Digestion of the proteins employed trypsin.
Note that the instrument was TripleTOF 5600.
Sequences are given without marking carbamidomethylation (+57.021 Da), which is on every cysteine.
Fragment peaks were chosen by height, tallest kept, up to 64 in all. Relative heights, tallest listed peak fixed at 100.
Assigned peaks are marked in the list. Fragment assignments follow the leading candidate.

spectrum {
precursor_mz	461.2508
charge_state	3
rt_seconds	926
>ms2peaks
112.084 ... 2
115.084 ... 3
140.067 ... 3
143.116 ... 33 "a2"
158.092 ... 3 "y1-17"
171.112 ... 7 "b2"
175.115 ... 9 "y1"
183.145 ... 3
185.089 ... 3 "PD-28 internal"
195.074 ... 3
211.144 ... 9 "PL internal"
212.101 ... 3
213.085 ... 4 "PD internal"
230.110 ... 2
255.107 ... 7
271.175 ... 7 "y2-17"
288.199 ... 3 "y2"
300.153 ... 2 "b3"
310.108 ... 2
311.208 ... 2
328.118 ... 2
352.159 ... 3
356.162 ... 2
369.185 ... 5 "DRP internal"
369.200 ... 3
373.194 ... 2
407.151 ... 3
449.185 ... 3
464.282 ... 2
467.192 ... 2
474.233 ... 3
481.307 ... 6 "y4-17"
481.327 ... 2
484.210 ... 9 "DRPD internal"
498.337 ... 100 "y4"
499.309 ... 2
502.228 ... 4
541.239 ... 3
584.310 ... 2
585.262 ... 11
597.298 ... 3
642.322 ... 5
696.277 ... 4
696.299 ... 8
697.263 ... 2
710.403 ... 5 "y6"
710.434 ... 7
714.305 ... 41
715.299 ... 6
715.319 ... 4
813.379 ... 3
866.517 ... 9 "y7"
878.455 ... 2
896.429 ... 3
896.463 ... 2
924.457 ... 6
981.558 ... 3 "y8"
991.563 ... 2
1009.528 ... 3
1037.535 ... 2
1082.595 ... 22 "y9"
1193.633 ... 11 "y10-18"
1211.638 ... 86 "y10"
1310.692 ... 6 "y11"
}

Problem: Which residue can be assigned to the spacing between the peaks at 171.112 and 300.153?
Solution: Spacing 129.041 -> glutamate (E), residue mass 129.043.

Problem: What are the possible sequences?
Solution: AVETDRPDPLIR
P(correct): 0.99

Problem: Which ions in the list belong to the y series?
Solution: y1, y2, y4, y6, y7, y8, y9, y10 and y11.

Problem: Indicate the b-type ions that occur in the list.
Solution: b2 and b3.